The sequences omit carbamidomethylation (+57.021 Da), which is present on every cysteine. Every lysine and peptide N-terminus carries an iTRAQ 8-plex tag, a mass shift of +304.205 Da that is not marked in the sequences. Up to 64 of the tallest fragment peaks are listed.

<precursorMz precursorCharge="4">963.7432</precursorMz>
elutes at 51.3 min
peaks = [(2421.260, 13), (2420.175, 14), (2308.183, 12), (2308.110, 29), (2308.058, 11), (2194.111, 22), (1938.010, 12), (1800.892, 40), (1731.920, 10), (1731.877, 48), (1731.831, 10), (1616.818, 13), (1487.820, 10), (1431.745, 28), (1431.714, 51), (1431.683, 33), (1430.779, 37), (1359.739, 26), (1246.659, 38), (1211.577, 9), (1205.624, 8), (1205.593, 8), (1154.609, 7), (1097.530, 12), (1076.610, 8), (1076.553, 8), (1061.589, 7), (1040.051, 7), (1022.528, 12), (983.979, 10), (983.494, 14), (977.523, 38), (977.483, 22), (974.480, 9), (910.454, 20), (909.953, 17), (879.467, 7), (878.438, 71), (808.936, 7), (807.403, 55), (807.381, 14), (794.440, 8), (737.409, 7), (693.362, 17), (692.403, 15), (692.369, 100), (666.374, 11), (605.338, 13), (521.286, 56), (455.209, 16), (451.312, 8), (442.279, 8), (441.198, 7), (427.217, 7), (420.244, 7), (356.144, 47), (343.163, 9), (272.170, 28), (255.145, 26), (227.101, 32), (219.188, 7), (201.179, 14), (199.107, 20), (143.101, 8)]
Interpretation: TDSRPSIANLAGEN(deam)SFIDNLPEEVVAN(deam)SYGLPR - 0.98
Matched intensity: 72%; Cleavages seen: 23 of 32; Observed mass: 3850.944 Da
Matched peaks: 272.170 y2, 442.279 y4, 605.338 y5, 692.369 y6, 807.403 y7, 878.438 y8, 977.523 y9, 1076.553 y10, 1205.624 y11, 1431.714 y13, 1211.577 y22++, 521.286 b2, 1061.589 b7, 1246.659 b9, 1359.739 b10, 1430.779 b11, 1487.820 b12, 808.936 b13++, 1731.877 b14, 909.953 b15++, 983.494 b16++, 1040.051 b17++, 2194.111 b18, 1097.530 b18++, 2308.110 b19, 2421.260 b20, 255.145 y2-NH3, 1800.892 b15-H2O, 974.480 b16-H2O++, 199.107 internal-PE-CO, 227.101 internal-PE, 343.163 internal-IDN, 356.144 internal-PEE, 910.454 b15++ M+1

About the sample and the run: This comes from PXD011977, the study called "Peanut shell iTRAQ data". The sample derives from Arachis hypogaea. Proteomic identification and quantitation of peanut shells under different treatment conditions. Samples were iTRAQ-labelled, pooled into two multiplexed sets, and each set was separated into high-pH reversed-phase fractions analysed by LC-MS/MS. Recorded for this sample: run type: fraction series; material: shell; extract: high-pH reversed-phase peptide fraction; itraq channels: mixed treatment conditions. Proteolytic enzyme: trypsin. The spectra were recorded on TripleTOF 5600.